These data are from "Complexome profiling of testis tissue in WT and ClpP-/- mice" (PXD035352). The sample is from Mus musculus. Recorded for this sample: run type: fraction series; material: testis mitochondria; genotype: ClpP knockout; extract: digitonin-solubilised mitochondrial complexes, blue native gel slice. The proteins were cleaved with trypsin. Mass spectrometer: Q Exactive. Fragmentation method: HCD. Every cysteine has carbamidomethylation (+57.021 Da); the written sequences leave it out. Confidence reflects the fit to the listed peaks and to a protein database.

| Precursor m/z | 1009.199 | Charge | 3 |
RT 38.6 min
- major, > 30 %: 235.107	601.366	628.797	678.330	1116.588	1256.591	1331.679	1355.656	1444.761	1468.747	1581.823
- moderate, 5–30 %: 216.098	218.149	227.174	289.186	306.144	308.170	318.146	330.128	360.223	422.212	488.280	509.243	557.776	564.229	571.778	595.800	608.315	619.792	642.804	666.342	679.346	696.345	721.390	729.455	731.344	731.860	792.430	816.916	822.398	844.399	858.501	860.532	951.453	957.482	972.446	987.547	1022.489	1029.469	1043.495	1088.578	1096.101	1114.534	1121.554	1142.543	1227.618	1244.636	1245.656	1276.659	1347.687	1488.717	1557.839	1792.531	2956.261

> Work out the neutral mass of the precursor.
The neutral mass is 3024.575 Da, from (m/z − 1.00728) × 3.

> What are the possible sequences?
- AYAEELASHGLNVILISQEEEKLQAAAK, very high

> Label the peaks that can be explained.
internal-SQ = 216.098; y2 = 218.149; internal-IL = 227.174; b2 = 235.107; y3 = 289.186; b3 = 306.144; internal-HGL = 308.170; internal-AEE = 330.128; y4 = 360.223; internal-HGLN = 422.212; y5 = 488.280; b5 = 564.229; b11++ = 571.778; y6 = 601.366; b12-H2O++ = 619.792; b12++ = 628.797; y12++ = 666.342; b13++ = 678.330; y7 = 729.455; y8 = 858.501; b9 = 972.446; y9 = 987.547; b10 = 1029.469; y20++ = 1096.101; y10 = 1116.588; b11 = 1142.543; y11-NH3 = 1227.618; y11 = 1244.636; b12 = 1256.591; y12 = 1331.679; b13 = 1355.656; y13 = 1444.761; b14 = 1468.747; y14 = 1557.839; b15 = 1581.823

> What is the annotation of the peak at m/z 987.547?
m/z 987.547, ion y9, the last 9 residues (EEKLQAAAK), charge 1+.

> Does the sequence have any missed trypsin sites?
The peptide has 1, after K22.

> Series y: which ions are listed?
y2, y3, y4, y5, y6, y7, y8, y9, y10, y11, y12, y13, y14 and y20.

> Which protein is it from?
Inactive hydroxysteroid dehydrogenase-like protein 1 (Hsdl1, Q8BTX9), residues 82 to 109.